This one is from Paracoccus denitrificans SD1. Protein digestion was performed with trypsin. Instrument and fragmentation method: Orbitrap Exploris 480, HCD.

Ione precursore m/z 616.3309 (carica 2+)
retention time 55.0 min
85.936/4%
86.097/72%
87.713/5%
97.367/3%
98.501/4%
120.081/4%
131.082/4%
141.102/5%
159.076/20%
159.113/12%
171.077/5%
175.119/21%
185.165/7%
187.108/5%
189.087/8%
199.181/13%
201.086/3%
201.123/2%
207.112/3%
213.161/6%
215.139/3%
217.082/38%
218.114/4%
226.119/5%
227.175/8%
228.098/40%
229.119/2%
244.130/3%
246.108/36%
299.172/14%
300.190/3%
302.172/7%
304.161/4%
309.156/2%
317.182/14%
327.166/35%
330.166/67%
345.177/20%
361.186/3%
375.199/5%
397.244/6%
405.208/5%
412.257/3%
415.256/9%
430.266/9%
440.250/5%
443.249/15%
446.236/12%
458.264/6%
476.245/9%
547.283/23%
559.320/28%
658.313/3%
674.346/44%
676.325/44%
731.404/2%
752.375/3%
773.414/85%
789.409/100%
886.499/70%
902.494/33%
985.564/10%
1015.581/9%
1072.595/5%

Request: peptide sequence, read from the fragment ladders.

The uncharged mass of the precursor at m/z 616.3309 (2+) is 1230.647 Da.

y series, C-terminal end first, starting from the mass of water plus a proton (19.018):
y1 175.119: +156.101 = R
y2 304.161: +129.042 = E
y3 405.208: +101.047 = T
y4 476.245: +71.037 = A
y5 547.283: +71.038 = A
y6 676.325: +129.042 = E
y7 789.409: +113.084 = L/I
y8 902.494: +113.085 = L/I
y9 1015.581: +113.087 = L/I
Taking the last y ion from MH+ leaves 216.07 = a gap (could be C + L/I, or D + T, or E + S, in either order)

The b ladder begins at 1.007 (a proton) and is read from the N-terminus:
b2 217.082: +216.075 = a gap (could be C + L/I, or D + T, or E + S, in either order)
b3 330.166: +113.084 = L/I
b4 443.249: +113.083 = L/I

The steps fix [gap 216.075]LLLEAATER, where a mass stands for residues that they leave open. Leu and Ile weigh the same, so both are written L.

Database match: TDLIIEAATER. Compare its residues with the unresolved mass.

216.075 Da is TD, whose residues add up to 216.075.
Peptide mass: 1230.646 Da (calculated).

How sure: very high
Interpreted peaks:
y1	175.119
y2	304.161
y3	405.208
y4	476.245
y5	547.283
y6	676.325
y7	789.409
y8	902.494
y9	1015.581
b2	217.082
b3	330.166
b4	443.249
y6-H2O	658.313
a2	189.087
a3	302.172
a4	415.256
LI-CO internal	199.181
EA internal	201.086
DL-CO internal	201.123
AAT-H2O internal	226.119
LI internal	227.175
DL internal	229.119
AAT internal	244.130
immonium L/I	86.097